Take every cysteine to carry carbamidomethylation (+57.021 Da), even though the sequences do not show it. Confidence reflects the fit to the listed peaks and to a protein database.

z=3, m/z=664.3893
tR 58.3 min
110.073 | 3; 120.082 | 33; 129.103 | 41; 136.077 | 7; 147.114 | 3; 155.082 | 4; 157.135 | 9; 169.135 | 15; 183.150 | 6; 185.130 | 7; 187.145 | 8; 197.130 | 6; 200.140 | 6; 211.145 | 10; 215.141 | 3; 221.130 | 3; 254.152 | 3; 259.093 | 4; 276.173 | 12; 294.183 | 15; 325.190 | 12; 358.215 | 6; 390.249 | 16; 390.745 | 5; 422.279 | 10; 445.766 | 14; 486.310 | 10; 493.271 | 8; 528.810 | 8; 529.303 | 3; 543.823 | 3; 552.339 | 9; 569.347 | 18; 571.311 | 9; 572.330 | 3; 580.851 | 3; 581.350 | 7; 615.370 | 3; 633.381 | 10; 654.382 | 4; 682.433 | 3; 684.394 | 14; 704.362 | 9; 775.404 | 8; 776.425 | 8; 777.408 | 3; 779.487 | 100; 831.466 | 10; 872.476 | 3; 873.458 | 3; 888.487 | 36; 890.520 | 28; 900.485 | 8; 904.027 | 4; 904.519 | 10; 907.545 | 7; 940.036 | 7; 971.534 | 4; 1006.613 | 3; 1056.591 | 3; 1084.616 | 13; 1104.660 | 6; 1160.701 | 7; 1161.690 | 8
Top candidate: IAKEEIFGPVQPLFKFK - secure, 99%
Modifications: none | Elemental formula: C98H151N21O23 | Intensity explained: 79% | From protein: Aldehyde dehydrogenase X, mitochondrial (ALDH1B1, P30837) | Location: 412-428 | Protein's organism: Homo sapiens | Observed mass: 1990.146 Da
Labelled peaks: {"120.082": "imm(F)", "129.103": "y_1-H2O", "147.114": "y_1", "155.082": "int(GP)", "157.135": "a_2", "169.135": "int(PV-CO)", "183.150": "int(PL-CO)", "185.130": "b_2", "197.130": "int(PV)", "200.140": "int(AK)", "211.145": "int(PL)", "254.152": "int(GPV)", "259.093": "int(EE)", "276.173": "y_2-H2O", "294.183": "y_2", "325.190": "int(PVQ)", "358.215": "int(PLF)", "390.249": "y_6^2+", "422.279": "y_3", "445.766": "y_7-NH3^2+", "486.310": "int(PLFK)", "493.271": "b_9^2+", "543.823": "y_9-NH3^2+", "552.339": "y_9^2+", "569.347": "y_4", "571.311": "b_5", "572.330": "y_10-NH3^2+", "580.851": "y_10^2+", "633.381": "int(PLFKF)", "654.382": "y_11^2+", "682.433": "y_5", "684.394": "b_6", "779.487": "y_6", "831.466": "b_7", "888.487": "b_8", "890.520": "y_7-NH3", "907.545": "y_7", "1006.613": "y_8", "1084.616": "b_10"}

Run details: organism=Homo sapiens. The protease used was trypsin. Acquired with HCD fragmentation.